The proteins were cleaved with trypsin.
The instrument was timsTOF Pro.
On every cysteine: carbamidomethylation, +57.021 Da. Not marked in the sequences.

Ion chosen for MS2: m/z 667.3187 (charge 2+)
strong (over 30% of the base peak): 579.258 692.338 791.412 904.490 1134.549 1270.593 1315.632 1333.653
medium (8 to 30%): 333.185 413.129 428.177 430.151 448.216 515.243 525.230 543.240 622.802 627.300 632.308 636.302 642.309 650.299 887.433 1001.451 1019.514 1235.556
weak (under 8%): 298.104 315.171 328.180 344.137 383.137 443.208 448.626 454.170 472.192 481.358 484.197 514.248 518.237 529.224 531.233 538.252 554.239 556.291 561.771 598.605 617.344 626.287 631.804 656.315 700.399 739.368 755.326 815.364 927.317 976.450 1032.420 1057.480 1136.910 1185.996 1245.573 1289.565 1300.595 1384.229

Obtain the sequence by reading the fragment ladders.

The precursor, m/z 667.3187 with charge state 2+, has neutral mass 1332.623 Da.

y ions in order from the C-terminus, measured from water plus a proton (19.018):
y2 333.185: +314.167 = a gap, perhaps K + W
y3 448.216: +115.031 = D
y4 579.258: +131.042 = M
y5 692.338: +113.080 = L/I
y6 791.412: +99.074 = V
y7 904.490: +113.078 = L/I
y8 1019.514: +115.024 = D
y9 1134.549: +115.035 = D
MH+ exceeds the last y ion by 199.08, corresponding to a gap, perhaps A + Q

b ladder, starting at 1.007 for a proton, read from the N-terminus:
b 430.151: +429.144 = residues left unassigned
b 543.240: +113.089 = L/I
b 642.309: +99.069 = V
b 1001.451: +359.142 = residues left unassigned
From the end of the b ladder to the whole peptide (MH+, less water): 314.17 = a gap, perhaps K + W

From these steps alone: (199.08 Da)DDLVLMD(314.167 Da). Read L as L or I.

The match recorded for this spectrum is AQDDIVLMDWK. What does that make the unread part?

199.08 = AQ (calculated 199.096)
314.167 = WK (calculated 314.174)
Calculated mass 1332.638 Da; observed 1332.623 Da.

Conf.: confident, 99%
Ions assigned:
- y2, 333.185
- y3, 448.216
- y4, 579.258
- y5, 692.338
- y6, 791.412
- y7, 904.490
- y8, 1019.514
- y9, 1134.549
- y10++, 631.804
- b4, 430.151
- b5, 543.240
- b6, 642.309
- b9, 1001.451
- y10-NH3, 1245.573
- y10-H2O++, 622.802
- b3-NH3, 298.104
- b4-NH3, 413.129
- b5-H2O, 525.230
- a5, 515.243
- internal-DDIV, 443.208